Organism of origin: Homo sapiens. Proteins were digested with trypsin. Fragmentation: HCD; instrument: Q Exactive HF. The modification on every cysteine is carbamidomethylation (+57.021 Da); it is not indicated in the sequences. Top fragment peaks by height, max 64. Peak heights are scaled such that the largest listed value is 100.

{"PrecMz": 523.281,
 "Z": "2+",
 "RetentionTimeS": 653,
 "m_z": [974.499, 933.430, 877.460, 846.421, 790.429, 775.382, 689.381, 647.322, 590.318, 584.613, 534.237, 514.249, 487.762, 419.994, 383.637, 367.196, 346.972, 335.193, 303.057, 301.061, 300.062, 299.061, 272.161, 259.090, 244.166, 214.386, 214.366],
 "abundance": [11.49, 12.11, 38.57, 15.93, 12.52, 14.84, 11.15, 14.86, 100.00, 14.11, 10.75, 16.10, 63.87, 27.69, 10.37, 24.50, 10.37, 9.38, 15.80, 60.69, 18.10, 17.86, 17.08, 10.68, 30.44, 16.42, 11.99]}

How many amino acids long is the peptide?
It has 10 residues.

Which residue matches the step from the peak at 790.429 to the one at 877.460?
Gap of 87.031 observed, consistent with residue mass 87.032 for serine (S).

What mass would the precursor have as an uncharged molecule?
The expression (m/z − 1.00728) × 2 evaluates to 1044.547 Da.

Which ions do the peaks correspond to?
- y(6), 590.318
- y(9)++, 487.762
- y(8), 877.460
- y(7), 790.429
- y(3), 335.193

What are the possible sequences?
APSK[Lactyl]PSASTK
Confidence: 90%
Alternative assignments: nothing close

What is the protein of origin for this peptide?
DNA ligase 3 (LIG3, P49916), residues 869 to 878.

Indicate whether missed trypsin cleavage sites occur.
No site was missed.